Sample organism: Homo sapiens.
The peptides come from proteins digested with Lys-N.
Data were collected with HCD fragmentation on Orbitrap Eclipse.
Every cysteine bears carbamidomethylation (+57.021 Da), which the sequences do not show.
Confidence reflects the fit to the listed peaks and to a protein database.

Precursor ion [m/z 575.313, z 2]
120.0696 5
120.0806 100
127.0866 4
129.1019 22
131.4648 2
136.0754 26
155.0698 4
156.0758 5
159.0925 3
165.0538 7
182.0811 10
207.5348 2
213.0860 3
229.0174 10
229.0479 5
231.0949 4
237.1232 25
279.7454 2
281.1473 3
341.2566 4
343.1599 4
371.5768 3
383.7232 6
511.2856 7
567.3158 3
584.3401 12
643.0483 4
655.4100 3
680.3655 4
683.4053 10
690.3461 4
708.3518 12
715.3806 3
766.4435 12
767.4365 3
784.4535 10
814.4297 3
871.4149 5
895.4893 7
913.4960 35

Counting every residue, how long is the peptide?
Residue count: 10.

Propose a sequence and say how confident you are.
KLVNEVTEFA
Confidence in the match: firm

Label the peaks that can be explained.
imm. F 120.0806
int TE-H2O 213.0860
int TE 231.0949
y2 237.1232
b3 341.2566
int VNE 343.1599
b7-H2O++ 383.7232
b5-NH3 567.3158
b5 584.3401
a6 655.4100
b6 683.4053
b7-H2O 766.4435
b7-NH3 767.4365
b7 784.4535
b8-H2O 895.4893
b8 913.4960

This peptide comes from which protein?
Albumin (ALB, P02768), residues 65 to 74.

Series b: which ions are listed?
b3, b5, b6, b7 and b8.

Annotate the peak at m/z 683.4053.
Peak m/z 683.4053 -> b6: the first 6 residues (KLVNEV), charge 1+.

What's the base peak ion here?
m/z 120.0806, ion imm. F, the immonium ion of phenylalanine.